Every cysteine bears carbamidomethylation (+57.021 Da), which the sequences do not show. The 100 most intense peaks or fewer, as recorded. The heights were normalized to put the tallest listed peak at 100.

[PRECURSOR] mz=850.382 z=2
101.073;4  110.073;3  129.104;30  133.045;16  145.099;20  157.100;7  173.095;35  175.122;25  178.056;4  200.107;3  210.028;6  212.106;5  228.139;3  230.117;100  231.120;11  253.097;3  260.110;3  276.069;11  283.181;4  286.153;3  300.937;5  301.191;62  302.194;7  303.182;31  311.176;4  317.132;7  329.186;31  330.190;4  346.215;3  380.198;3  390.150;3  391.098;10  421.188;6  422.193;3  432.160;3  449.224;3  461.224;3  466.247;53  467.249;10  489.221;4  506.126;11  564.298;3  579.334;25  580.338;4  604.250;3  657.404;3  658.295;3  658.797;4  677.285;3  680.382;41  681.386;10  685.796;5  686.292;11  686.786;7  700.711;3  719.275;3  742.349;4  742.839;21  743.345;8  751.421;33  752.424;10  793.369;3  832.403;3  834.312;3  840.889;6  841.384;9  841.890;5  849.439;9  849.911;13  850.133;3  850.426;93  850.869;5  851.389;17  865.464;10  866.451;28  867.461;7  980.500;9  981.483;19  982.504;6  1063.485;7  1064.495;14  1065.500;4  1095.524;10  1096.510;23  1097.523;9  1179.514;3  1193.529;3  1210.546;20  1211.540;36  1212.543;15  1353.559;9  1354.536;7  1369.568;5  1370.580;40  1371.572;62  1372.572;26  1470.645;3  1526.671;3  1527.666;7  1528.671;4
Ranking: {"TAGVCDDDN(deam)ATLYQR": "99%"}
Mods: deamidation on N9
Calculated monoisotopic mass: 1698.7155 Da
Matched intensity: 69%
Source protein: Adenylate kinase (adk, A0A1D2KD15)
Stretches of unproven order: T1-A2
Ions assigned:
* 230.117 = b3
* 301.191 = a4
* 1371.572 = y11
* 466.247 = y3
* 680.382 = y5
* 1211.540 = y10
* 173.095 = b2
* 751.421 = y6
* 329.186 = b4
* 303.182 = y2
* 129.104 = internal GV-CO
* 866.451 = y7
* 1372.572 = y11 iso1
* 579.334 = y4
* 175.122 = y1
* 1096.510 = y9
* 145.099 = a2
* 981.483 = y8
* 133.045 = imm(C(cam))
* 1212.543 = y10 iso1
* 506.126 = internal CDDD
* 686.292 = y11^2
* 276.069 = internal CD
* 231.120 = b3 iso1
* 681.386 = y5 iso1
* 391.098 = internal CDD
* 467.249 = y3 iso1
* 752.424 = y6 iso1
* 1353.559 = y11-H2O
* 1354.536 = y11-NH3
* 1527.666 = y13
* 867.461 = y7 iso1
* 302.194 = a4 iso1
* 317.132 = internal GVC
* 157.100 = internal GV
* 212.106 = b3-H2O
* 580.338 = y4 iso1
* 489.221 = b5
* 311.176 = b4-H2O
* 330.190 = b4 iso1
* 1528.671 = y13 iso1
* 101.073 = imm(Q)
* 1470.645 = y12
* 677.285 = y11-H2O^2
* 834.312 = b8
* 461.224 = a5
* 604.250 = b6
* 432.160 = internal GVCD
* 719.275 = b7
* 228.139 = internal AGV
* 1193.529 = y10-H2O
* 260.110 = internal VC
* 286.153 = y2-NH3
* 449.224 = y3-NH3

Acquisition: Experimental condition: material: bacterial cells; medium: meat simulation medium; time: exponential growth phase. Peptides were generated by digestion with trypsin. Fragment spectra were generated by HCD and measured on Q Exactive HF-X.